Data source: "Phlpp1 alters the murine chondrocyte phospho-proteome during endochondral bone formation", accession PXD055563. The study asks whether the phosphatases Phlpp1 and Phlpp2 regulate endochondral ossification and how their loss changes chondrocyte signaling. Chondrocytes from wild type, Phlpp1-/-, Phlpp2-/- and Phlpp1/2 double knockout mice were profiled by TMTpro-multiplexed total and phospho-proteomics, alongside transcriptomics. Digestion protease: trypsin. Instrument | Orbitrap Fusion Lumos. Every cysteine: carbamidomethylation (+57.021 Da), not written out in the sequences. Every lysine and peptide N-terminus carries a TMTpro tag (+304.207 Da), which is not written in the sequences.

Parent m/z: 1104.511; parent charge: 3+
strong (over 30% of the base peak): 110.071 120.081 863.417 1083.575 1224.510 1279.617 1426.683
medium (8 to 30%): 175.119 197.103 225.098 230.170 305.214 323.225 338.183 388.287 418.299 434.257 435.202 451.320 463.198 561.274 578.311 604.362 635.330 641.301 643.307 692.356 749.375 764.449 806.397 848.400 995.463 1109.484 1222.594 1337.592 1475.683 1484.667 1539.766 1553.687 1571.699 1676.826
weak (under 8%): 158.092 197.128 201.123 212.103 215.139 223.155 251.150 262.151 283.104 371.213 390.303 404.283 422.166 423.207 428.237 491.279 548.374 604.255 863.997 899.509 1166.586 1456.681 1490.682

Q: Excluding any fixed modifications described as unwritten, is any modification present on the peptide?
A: Yes, this peptide has oxidation on M25.

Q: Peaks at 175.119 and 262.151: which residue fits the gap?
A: The gap comes to 87.032. The residue that fits is serine (S), residue mass 87.032.

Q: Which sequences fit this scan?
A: EGSGGGGGMDDIFSHIFGGGLFGFM(+15.99)GNQSR
Probability: 0.99

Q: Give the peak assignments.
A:
175.12 y(1)
262.15 y(2)
561.27 y(5)
1490.68 y(14)
434.26 b(1)
491.28 b(2)
578.31 b(3)
635.33 b(4)
692.36 b(5)
749.38 b(6)
806.40 b(7)
863.42 b(8)
1109.48 b(10)
1224.51 b(11)
1337.59 b(12)
1484.67 b(13)
1571.70 b(14)
158.09 y(1)-17
848.40 y(8)-64
995.46 y(9)-64
1222.59 y(12)-64
1279.62 y(13)-64
1426.68 y(14)-64
1539.77 y(15)-64
1676.83 y(16)-64
1553.69 b(14)-18
197.10 internal SH-28
223.16 internal HI-28
225.10 internal SH
251.15 internal HI
338.18 internal SHI
110.07 imm H
120.08 imm F
305.21 whole tag

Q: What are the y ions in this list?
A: y1, y2, y5 and y14.